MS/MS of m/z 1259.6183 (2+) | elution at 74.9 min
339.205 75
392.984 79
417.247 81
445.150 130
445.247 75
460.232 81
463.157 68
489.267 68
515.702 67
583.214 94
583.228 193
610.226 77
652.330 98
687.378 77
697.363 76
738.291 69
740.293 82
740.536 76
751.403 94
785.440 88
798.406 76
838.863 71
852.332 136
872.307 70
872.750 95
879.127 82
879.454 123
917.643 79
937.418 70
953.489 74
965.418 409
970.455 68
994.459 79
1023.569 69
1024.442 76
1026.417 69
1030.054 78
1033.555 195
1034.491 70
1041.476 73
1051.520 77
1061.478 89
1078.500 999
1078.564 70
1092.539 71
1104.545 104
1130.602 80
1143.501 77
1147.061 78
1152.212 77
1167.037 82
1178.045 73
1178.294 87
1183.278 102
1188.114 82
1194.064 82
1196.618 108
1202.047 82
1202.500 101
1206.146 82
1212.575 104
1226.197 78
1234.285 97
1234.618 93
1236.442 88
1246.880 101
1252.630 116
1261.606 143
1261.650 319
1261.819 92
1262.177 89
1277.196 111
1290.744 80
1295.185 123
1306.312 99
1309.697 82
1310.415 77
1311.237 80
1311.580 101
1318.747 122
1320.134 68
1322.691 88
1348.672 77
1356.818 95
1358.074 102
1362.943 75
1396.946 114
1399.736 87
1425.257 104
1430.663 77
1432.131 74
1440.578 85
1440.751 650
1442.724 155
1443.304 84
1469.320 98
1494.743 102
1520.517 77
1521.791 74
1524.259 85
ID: [Carbamidomethyl]-C[Carbamidomethyl]SSAFQNLLPFYSPVVEDFIK
How sure: 35%
Interpreted peaks:
b4-H2O	445.150
b4	463.157
b5	610.226
b6	738.291
b7	852.332
a8	937.418
b8	965.418
y9	1033.555
b9-NH3	1061.478
b9	1078.500
y10	1196.618
y12	1440.751

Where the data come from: Species: Homo sapiens. Sample conditions: strain: FreeStyle 293-F; material: cells; treatment: glucagon (1-29); dose: 1 µM; time: 10 min. The enzyme used for digestion was trypsin.